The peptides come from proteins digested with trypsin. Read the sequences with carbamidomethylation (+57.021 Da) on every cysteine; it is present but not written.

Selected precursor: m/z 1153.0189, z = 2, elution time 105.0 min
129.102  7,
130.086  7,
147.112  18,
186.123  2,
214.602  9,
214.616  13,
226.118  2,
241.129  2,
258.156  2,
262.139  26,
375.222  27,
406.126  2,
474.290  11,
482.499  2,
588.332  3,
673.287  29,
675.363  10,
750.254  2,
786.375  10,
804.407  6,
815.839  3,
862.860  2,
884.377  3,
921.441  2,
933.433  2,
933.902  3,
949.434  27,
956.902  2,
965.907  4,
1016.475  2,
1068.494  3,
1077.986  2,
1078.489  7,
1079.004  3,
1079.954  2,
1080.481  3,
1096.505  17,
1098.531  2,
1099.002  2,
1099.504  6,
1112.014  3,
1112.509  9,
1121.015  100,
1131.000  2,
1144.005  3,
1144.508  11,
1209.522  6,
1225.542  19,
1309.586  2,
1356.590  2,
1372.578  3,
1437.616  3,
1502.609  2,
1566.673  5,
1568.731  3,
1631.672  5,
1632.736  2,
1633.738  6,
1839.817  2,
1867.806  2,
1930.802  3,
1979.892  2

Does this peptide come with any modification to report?
The answer is yes: oxidation on M11.

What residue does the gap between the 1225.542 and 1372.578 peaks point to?
The observed gap, 147.036, agrees with the residue mass of methionine (M) with oxidation, 147.035.

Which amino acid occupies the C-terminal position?
The residue is lysine (K).

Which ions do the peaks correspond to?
{"147.112": "y1+ +K", "262.139": "y2+ +D", "375.222": "y3+ +L", "474.290": "y4+ +V", "588.332": "y5+ +N", "675.363": "y6+ +S", "804.407": "y7+ +E", "1080.481": "y9+ +M(+15.99)E", "1209.522": "y10+ +E", "1356.590": "y11+ +F", "1632.736": "y13+ +LY", "258.156": "b2+ +TR", "673.287": "b6+", "786.375": "b7+ +L", "949.434": "b8+ +Y", "1096.505": "b9+ +F", "1225.542": "b10+ +E", "1372.578": "b11+ +M(+15.99)", "815.839": "b13++ +EE", "1930.802": "b16+ +SNV", "965.907": "b16++", "1079.954": "b18++ +LD", "129.102": "y1-H2O+", "130.086": "y1-NH3+", "241.129": "b2-NH3+", "1078.489": "b9-H2O+", "1437.616": "b12-CH4SO+", "1566.673": "b13-CH4SO+", "956.902": "b16-H2O++", "1979.892": "b17-CH4SO+", "921.441": "a8+", "1121.015": "precursor-CH4SO++", "1144.005": "precursor-H2O++", "1144.508": "precursor-NH3++", "406.126": "int(EM(+15.99)E)"}

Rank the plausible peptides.
TREGNDLYFEM(+15.99)EESNVLDK
Estimated confidence: secure

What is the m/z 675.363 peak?
m/z 675.363 = y6+; the last 6 residues (SNVLDK), charge 1+.